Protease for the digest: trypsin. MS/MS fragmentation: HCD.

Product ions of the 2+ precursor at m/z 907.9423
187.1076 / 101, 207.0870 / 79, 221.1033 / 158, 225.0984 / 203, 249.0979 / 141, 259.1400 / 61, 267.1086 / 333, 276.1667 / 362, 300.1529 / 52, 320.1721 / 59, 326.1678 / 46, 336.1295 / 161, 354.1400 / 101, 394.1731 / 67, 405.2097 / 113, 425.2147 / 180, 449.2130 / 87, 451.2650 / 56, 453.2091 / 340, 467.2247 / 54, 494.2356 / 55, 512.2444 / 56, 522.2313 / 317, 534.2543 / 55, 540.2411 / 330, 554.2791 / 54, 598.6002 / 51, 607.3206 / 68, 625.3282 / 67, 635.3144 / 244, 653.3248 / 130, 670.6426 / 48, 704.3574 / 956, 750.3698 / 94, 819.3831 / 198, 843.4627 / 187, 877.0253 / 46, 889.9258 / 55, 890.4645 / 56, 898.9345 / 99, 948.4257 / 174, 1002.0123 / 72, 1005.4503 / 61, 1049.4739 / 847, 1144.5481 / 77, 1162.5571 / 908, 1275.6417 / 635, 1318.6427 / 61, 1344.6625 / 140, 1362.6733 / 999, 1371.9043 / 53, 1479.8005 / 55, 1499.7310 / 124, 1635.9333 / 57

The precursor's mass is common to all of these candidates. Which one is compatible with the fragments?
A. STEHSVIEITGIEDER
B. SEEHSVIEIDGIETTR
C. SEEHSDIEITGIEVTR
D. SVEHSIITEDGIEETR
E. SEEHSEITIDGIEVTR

D: SVEHSIITEDGIEETR. b and y ions matched in the spectrum: 1 for A, 1 for B, 1 for C, 16 for D and 1 for E.

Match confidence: 99%
Fragment matches: 1362.67 y12; 704.36 y6; 1162.56 y10; 1049.47 y9; 1275.64 y11; 276.17 y2; 453.21 b4; 267.11 internal EH; 540.24 b5; 522.23 b5-H2O; 635.31 b6-H2O; 225.10 internal HS; 819.38 y7; 425.21 a4; 948.43 y8; 336.13 internal EHS-H2O; 249.10 internal EH-H2O; 1344.66 y12-H2O; 653.32 b6; 1499.73 y13; 405.21 y3; 187.11 b2; 354.14 internal EHS; 898.93 prec-H2O++; 750.37 y13++; 207.09 internal HS-H2O; 1144.55 y10-H2O; 625.33 a6; 259.14 y2-NH3; 451.27 internal HSII; 512.24 a5; 534.25 y4; 467.22 internal EHSI; 300.15 internal GIE